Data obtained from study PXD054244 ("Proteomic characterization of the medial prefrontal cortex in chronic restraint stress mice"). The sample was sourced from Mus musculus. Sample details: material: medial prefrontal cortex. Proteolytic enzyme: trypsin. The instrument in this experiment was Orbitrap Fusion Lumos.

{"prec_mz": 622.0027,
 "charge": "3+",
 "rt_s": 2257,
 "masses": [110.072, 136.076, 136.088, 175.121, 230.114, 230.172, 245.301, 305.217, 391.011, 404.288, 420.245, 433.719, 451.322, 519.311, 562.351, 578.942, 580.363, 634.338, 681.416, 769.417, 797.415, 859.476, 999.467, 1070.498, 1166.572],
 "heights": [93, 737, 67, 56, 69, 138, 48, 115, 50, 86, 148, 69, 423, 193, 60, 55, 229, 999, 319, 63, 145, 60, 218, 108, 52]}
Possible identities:
1) (tmtpro)-DVDYSDALTEK(tmtpro), confident, 99%
Calculated monoisotopic mass: 1862.9759 Da; Explained intensity: 80%; Bond coverage: 9 of 10; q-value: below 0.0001; From protein: SWI/SNF-related matrix-associated actin-dependent regulator of chromatin subfamily A member 2 (Smarca2, Q6DIC0); Species: Mus musculus; Residues the ladder does not order: S5-D6
Explained peaks:
| m/z | ion |
|---|---|
| 136.076 | Y immonium |
| 305.217 | whole tag |
| 420.245 | b1 |
| 451.322 | y1 |
| 519.311 | b2 |
| 562.351 | y2-H2O |
| 580.363 | y2 |
| 634.338 | b3 |
| 681.416 | y3 |
| 797.415 | b4 |
| 999.467 | b6 |
| 1070.498 | b7 |